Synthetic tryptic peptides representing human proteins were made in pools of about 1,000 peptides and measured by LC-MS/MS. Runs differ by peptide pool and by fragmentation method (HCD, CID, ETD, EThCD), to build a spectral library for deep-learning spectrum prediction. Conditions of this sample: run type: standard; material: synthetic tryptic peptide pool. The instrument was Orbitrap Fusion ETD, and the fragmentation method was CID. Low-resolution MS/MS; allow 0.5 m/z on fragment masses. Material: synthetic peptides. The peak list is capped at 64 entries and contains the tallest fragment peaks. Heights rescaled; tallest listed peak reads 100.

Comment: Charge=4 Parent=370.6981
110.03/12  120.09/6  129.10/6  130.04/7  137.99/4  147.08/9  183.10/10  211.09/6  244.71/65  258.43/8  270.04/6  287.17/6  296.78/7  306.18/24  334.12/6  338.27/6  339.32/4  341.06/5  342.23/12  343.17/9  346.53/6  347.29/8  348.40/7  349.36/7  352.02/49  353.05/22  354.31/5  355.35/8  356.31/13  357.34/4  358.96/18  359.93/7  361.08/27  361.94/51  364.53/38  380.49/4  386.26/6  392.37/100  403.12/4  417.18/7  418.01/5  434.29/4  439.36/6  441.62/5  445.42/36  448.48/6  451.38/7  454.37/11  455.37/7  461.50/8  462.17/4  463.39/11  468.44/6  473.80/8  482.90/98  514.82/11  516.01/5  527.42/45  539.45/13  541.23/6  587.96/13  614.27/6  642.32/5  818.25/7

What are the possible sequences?
PAHPLGFGSRTPDK
Match confidence: very strong

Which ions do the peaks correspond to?
392.37,y11+++
482.90,y9++
352.02,y6++ or b7-H2O++
445.42,b13+++ or y8-H2O++
361.08,b7++
306.18,b3
358.96,y3
539.45,y10++
587.96,y11++
110.03,imm(H)
342.23,y3-NH3
454.37,y8++
147.08,y1
473.80,y9-H2O++
120.09,imm(F)
129.10,y1-H2O
403.12,b4

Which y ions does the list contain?
y1, y3, y8, y9, y10 and y11.

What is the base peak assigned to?
The m/z 392.37 peak is y11+++, meaning the last 11 residues (PLGFGSRTPDK), charge 3+.

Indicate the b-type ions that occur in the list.
b3, b4 and b7.